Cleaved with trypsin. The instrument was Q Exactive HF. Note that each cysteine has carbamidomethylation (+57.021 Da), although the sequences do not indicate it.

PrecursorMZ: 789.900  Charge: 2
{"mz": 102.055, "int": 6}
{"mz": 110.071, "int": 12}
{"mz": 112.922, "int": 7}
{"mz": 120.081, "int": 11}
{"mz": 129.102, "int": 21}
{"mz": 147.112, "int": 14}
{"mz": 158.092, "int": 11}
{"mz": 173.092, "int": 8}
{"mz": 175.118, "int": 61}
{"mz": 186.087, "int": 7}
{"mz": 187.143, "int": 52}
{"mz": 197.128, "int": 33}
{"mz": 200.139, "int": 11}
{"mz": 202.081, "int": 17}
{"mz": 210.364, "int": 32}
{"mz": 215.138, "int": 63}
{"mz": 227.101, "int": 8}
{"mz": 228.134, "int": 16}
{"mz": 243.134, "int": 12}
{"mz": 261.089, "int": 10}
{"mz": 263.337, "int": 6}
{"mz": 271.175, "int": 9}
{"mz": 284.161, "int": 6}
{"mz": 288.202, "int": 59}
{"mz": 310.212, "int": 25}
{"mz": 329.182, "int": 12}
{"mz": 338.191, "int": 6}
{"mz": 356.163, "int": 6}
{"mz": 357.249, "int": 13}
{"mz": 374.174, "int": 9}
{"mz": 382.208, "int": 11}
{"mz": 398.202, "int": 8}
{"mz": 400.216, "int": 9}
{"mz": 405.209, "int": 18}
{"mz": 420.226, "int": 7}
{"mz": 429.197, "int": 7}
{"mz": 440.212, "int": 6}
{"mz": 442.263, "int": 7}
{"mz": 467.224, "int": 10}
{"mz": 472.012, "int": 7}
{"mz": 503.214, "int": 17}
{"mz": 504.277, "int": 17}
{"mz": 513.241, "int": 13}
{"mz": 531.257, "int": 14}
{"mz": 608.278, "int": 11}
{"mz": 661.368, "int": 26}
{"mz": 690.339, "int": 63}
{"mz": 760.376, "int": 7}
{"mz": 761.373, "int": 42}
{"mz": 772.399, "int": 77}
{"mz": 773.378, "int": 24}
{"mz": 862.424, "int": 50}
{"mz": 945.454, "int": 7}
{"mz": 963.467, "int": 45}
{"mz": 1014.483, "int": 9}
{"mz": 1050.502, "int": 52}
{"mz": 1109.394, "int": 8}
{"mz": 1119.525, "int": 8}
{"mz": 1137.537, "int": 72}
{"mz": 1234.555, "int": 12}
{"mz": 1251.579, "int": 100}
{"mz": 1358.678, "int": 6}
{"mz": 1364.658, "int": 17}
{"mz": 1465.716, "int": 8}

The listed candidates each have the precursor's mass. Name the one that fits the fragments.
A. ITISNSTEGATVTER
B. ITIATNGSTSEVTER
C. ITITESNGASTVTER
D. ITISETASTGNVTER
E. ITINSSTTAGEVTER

Which one? E, ITINSSTTAGEVTER.

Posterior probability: 99%
Labelled peaks: 1251.579 y12, 1137.537 y11, 215.138 b2, 690.339 y6, 175.118 y1, 187.143 a2, 1050.502 y10, 862.424 y8, 963.467 y9, 761.373 y7, 197.128 b2-H2O, 310.212 b3-H2O, 405.209 y3, 202.081 int. NS, 1364.658 y13, 504.277 y4, 228.134 int. IN, 1234.555 y12-NH3, 329.182 int. TIN, 200.139 int. IN-CO, 158.092 y1-NH3, 173.092 int. TA, 1465.716 y14, 1119.525 y11-H2O, 442.263 b4, 945.454 y9-H2O, 102.055 imm. E